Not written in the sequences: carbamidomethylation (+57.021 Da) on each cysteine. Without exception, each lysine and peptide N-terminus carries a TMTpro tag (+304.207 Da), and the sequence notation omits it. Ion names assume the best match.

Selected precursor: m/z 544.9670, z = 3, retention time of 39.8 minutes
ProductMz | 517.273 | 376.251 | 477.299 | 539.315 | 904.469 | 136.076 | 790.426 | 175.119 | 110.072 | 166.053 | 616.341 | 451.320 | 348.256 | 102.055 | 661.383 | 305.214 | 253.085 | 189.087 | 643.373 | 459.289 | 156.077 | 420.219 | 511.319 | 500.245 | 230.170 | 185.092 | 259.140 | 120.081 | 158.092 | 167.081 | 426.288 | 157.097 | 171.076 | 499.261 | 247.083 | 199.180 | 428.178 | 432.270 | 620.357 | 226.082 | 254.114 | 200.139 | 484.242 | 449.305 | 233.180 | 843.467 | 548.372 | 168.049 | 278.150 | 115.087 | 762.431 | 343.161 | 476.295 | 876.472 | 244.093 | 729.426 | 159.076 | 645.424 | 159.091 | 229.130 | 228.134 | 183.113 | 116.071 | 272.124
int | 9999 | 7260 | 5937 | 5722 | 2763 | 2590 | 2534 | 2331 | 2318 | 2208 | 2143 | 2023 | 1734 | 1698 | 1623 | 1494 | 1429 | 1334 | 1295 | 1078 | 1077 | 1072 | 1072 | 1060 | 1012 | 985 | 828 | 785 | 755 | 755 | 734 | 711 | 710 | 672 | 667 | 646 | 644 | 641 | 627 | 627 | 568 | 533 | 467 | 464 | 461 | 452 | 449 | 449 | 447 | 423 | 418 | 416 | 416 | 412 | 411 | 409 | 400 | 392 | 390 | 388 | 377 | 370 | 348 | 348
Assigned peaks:
y5 517.27
b1 376.25
b2 477.30
b6 904.47
b5 790.43
y1 175.12
y6 616.34
a1 348.26
imm. E 102.06
b4 661.38
intact tag 305.21
b4-H2O 643.37
b2-H2O 459.29
y4 420.22
y5-NH3 500.25
internal PS 185.09
y5++ 259.14
y1-NH3 158.09
internal PS-H2O 167.08
internal PS-CO 157.10
y5-H2O 499.26
internal PSEN 428.18
internal EN-H2O 226.08
internal PSS-H2O 254.11
internal NL-CO 200.14
a2 449.31
y8 843.47
a5 762.43
internal PSSA 343.16
a6 876.47
internal EN 244.09
y7 729.43
internal SA 159.08
y2-NH3 229.13
internal NL 228.13
internal PSS 272.12
Candidate: ATPSENLVPSSAR
Estimated probability: 0.99
PTMs: only the fixed ones
Chemical formula: C63[13C]7H118N18[15N]2O24
Taxon: Homo sapiens
Measured neutral mass: 1631.879 Da

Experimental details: Organism: Homo sapiens. Cleaved with trypsin. Instrument and fragmentation method: Q Exactive, HCD.